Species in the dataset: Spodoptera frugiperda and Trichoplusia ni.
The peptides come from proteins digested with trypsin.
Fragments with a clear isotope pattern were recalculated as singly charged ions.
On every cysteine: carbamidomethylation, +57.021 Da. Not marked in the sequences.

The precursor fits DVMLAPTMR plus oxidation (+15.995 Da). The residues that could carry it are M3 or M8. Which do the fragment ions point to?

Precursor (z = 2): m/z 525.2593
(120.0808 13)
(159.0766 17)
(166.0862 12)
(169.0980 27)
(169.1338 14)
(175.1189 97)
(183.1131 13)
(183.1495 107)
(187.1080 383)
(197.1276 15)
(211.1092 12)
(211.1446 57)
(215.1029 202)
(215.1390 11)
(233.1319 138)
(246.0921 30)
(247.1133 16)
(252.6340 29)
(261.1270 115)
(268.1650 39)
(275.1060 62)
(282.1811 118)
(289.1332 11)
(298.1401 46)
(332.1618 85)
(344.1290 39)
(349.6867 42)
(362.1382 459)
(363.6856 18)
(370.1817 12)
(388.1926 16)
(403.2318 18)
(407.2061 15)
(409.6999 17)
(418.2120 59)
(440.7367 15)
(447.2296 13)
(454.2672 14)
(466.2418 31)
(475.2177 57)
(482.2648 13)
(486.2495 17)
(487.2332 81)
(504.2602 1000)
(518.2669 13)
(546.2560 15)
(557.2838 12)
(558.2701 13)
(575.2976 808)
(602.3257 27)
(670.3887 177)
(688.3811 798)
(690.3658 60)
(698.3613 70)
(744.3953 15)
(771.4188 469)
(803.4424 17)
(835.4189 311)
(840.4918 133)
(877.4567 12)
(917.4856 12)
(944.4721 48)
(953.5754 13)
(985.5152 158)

The answer is M3, corresponding to DVM(ox)LAPTMR. Placement on M3 fits y4+ at 504.2602, y5+ at 575.2976 and y6+ at 688.3811; placement on M8 does not.

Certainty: 0.99
Annotated peaks: 169.10 -> int AP; 175.12 -> y1+; 187.11 -> a2+; 215.10 -> b2+; 233.13 -> int M(ox)L-CO; 247.11 -> int VM(ox); 252.63 -> y4++; 261.13 -> int M(ox)L; 282.18 -> int LAP; 289.13 -> y2-NH3+; 298.14 -> b3-CH4SO+; 332.16 -> int M(ox)LA; 344.13 -> b3-H2O+; 362.14 -> b3+; 407.21 -> y3+; 409.70 -> y7-NH3++; 418.21 -> y7++; 447.23 -> a4+; 475.22 -> b4+; 482.26 -> b5-CH4SO+; 486.25 -> y4-H2O+; 487.23 -> y4-NH3+; 504.26 -> y4+; 518.27 -> a5+; 546.26 -> b5+; 557.28 -> y5-H2O+; 558.27 -> y5-NH3+; 575.30 -> y5+; 688.38 -> y6+; 771.42 -> y7-CH4SO+; 835.42 -> y7+